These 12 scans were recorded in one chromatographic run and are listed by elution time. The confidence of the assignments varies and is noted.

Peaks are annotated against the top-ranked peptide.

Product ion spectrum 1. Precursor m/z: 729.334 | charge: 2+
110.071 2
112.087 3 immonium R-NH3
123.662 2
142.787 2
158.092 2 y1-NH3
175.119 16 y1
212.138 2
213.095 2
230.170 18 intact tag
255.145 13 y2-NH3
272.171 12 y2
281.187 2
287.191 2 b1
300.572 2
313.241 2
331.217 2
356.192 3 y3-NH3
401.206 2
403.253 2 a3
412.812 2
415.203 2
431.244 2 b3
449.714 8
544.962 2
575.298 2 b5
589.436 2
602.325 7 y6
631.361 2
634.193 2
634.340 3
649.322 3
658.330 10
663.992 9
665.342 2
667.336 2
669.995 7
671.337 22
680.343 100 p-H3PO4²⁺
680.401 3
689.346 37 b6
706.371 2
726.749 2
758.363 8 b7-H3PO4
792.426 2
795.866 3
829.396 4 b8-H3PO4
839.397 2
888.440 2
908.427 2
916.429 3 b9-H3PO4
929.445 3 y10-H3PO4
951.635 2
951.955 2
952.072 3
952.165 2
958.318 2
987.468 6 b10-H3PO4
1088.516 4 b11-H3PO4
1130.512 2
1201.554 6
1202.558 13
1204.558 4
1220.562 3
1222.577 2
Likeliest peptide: (tmt)-GGSGSNS(ph)ASATPR (95%)

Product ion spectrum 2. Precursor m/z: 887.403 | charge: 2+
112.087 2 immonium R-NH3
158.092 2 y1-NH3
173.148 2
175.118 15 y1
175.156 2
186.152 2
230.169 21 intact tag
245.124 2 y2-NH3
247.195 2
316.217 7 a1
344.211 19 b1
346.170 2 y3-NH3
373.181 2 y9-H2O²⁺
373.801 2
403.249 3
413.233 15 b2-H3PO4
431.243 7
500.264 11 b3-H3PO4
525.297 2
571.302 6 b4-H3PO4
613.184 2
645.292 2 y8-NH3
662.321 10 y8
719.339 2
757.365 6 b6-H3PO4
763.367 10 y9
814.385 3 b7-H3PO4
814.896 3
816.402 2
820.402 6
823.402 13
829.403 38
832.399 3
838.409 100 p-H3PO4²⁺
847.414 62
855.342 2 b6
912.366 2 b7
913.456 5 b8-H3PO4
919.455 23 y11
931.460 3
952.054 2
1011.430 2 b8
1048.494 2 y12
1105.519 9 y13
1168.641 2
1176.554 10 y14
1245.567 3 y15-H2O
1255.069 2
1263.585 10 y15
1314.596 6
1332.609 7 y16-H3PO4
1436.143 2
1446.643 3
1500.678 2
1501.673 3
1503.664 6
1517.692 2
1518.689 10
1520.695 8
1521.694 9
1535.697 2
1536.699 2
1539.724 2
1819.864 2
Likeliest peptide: (tmt)-NS(ph)SAGEGVTGGGGATSR (50%); (tmt)-NSS(ph)AGEGVTGGGGATSR (45%)

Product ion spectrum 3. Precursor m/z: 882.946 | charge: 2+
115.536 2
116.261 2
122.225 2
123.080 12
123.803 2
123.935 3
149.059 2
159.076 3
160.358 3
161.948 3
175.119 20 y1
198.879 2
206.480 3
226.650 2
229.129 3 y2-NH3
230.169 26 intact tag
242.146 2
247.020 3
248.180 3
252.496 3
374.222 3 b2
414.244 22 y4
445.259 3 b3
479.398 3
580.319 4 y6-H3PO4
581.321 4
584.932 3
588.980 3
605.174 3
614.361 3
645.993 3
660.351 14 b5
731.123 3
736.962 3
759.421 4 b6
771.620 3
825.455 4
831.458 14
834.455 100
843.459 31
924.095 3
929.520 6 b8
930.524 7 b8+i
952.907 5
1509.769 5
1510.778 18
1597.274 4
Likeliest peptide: (tmt)-GSASQVAVSAPS(ph)PAAR (95%); (tmt)-GSASQVAVS(ph)APSPAAR (5%)

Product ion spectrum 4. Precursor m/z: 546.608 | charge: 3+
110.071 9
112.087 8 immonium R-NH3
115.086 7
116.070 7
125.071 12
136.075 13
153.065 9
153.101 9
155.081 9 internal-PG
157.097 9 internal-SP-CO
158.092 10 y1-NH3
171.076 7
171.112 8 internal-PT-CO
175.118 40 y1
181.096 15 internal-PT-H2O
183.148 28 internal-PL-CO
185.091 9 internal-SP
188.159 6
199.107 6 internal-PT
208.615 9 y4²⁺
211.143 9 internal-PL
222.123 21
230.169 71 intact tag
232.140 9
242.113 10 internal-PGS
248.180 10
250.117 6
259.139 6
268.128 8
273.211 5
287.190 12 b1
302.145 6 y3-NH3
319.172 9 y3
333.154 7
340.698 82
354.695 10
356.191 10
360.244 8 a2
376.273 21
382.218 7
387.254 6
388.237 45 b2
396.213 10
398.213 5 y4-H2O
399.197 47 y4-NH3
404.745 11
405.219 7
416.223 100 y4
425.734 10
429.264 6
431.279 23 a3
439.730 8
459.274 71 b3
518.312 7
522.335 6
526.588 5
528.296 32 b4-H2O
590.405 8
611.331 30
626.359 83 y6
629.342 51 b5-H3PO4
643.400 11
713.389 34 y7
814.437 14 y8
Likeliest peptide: (tmt)-GTAST(ph)PTSPLPGSR (60%); (tmt)-GTAS(ph)TPTSPLPGSR (35%)

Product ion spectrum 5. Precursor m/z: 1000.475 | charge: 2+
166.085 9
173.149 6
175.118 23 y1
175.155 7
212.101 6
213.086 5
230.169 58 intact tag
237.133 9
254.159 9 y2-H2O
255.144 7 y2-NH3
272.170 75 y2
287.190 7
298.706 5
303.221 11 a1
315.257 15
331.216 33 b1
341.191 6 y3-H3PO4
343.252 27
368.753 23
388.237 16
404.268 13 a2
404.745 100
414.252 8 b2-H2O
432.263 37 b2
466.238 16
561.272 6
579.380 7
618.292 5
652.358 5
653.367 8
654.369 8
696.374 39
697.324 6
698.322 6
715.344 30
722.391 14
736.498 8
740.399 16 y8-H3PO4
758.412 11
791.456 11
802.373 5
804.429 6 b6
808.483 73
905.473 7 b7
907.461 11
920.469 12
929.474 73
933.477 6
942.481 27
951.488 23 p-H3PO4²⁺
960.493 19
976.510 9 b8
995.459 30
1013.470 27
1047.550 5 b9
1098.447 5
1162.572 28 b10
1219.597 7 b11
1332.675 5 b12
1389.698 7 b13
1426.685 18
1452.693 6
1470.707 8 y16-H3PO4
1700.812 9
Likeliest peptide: (tmt)-TTPSSTTAADGLGATS(ph)PR (90%)

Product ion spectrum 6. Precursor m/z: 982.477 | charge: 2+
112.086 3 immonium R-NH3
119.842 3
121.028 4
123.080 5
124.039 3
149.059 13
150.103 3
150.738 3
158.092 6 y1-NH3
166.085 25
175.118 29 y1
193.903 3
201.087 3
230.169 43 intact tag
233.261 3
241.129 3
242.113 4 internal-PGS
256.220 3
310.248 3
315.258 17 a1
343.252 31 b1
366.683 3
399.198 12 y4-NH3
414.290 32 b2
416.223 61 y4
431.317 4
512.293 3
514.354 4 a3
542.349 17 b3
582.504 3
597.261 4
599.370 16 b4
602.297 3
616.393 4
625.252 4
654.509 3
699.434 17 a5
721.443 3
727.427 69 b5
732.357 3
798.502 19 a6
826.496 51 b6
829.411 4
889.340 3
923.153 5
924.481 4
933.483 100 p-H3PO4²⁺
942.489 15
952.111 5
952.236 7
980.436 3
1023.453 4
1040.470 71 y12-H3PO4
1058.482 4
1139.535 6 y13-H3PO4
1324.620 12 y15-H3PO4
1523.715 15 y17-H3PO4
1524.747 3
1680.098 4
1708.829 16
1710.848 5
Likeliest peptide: (tmt)-LAQGQVPGS(ph)AGGSEPGSR (65%); (tmt)-LAQGQVPGSAGGS(ph)EPGSR (25%)

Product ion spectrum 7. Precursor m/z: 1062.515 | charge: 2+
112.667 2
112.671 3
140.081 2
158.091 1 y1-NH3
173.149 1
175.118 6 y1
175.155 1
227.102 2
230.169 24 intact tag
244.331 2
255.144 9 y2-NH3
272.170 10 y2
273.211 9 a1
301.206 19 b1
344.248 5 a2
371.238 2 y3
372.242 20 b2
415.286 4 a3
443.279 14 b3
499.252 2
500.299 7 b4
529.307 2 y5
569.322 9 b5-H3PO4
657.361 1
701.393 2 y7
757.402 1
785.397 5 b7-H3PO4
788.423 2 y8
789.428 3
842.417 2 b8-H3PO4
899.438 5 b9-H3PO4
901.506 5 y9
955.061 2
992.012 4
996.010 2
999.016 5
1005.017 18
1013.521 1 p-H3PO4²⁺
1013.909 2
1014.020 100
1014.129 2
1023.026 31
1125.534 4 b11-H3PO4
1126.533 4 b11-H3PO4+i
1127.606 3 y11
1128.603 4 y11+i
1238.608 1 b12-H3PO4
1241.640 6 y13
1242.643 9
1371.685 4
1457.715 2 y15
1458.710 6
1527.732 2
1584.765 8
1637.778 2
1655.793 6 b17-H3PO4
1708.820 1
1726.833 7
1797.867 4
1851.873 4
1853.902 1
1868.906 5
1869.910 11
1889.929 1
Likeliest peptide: (tmt)-AAAGS(ph)SEGGPELSATGTVPR (95%)

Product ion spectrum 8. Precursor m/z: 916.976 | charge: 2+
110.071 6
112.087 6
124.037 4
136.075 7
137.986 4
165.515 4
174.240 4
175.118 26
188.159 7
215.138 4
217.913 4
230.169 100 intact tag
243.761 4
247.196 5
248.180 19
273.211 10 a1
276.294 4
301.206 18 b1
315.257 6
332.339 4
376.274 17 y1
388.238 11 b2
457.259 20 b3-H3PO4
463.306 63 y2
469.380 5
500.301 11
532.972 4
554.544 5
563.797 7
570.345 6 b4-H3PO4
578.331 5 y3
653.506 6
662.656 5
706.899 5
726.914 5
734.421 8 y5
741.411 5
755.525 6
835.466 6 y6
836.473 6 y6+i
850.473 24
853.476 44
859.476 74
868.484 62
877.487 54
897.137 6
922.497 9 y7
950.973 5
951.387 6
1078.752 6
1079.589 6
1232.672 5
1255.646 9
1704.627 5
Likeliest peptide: (tmt)-ASS(ph)LSGVSTGVDSK(tmt) (80%); (tmt)-ASSLS(ph)GVSTGVDSK(tmt) (20%)

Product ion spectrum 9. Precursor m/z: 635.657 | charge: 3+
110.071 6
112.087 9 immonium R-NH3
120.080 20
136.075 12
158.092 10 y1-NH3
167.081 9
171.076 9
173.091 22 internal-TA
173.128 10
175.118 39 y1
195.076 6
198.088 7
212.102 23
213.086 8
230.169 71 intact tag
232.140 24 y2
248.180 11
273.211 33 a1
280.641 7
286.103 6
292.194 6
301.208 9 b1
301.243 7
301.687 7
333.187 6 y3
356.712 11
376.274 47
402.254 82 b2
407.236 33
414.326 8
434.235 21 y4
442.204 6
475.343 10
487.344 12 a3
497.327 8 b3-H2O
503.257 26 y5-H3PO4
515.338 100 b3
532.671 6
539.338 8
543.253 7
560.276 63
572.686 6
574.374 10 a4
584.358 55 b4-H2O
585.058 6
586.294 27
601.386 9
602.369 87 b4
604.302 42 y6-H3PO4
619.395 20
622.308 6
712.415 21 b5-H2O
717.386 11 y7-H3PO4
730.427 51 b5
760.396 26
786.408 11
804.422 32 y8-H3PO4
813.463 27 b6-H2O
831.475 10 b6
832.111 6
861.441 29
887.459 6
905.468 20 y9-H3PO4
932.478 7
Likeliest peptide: (tmt)-ATLSQTATSLTS(ph)TTGR (95%)

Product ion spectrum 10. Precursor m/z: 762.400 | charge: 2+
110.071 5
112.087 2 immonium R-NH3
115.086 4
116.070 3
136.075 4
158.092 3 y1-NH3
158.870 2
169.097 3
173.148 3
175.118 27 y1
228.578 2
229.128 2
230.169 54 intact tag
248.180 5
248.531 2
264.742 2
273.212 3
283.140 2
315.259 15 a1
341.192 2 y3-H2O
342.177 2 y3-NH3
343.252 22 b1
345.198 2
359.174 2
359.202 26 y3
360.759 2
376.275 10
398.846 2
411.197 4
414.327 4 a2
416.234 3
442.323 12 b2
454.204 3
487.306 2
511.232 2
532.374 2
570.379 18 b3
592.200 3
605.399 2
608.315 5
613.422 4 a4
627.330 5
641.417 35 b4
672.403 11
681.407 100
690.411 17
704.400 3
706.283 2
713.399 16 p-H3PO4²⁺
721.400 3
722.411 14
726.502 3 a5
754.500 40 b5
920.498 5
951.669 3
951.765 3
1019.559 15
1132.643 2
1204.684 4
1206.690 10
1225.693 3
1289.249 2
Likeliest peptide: (tmt)-LVQALPM(ox)S(ph)PSR (99%)

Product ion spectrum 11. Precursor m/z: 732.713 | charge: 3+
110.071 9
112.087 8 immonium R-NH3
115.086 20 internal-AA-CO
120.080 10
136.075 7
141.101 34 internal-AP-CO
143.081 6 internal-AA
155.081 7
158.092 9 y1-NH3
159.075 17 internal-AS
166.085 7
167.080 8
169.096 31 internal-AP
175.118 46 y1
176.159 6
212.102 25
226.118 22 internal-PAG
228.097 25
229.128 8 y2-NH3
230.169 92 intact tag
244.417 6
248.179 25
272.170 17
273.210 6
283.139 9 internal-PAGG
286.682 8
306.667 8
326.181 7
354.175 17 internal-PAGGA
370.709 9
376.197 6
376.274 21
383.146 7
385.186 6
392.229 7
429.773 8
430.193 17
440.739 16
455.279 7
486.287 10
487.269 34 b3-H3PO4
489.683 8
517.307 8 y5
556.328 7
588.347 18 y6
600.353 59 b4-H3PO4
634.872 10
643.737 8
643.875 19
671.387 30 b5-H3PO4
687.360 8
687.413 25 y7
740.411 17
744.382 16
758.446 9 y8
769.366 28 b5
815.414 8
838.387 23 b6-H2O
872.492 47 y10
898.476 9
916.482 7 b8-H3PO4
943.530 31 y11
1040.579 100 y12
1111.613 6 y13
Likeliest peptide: (tmt)-STS(ph)IASASAAPAGGAVATAVAR (55%); (tmt)-ST(ph)SIASASAAPAGGAVATAVAR (25%); (tmt)-S(ph)TSIASASAAPAGGAVATAVAR (15%)

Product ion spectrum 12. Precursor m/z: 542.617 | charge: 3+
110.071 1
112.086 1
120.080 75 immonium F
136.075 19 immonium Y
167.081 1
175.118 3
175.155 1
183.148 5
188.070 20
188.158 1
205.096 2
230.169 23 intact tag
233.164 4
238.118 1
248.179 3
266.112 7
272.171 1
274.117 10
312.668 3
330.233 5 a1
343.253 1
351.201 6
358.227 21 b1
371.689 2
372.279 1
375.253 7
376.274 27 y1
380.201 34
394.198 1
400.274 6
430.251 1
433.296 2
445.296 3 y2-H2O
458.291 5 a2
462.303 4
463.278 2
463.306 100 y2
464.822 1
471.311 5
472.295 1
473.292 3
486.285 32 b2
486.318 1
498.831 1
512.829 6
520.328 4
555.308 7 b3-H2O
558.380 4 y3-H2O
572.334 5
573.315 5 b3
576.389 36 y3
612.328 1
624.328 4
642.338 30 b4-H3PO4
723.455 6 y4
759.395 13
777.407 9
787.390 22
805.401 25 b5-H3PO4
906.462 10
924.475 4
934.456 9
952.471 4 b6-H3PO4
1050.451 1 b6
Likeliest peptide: (tmt)-QQSS(ph)YFLSK(tmt) (90%); (tmt)-QQS(ph)SYFLSK(tmt) (5%)

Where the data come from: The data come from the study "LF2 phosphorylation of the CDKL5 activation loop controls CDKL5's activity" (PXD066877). The sample comes from Chlamydomonas reinhardtii. Sample conditions: method: TMT 6-plex, Q Exactive Plus. The proteins were cleaved with trypsin. The fragments were produced by HCD.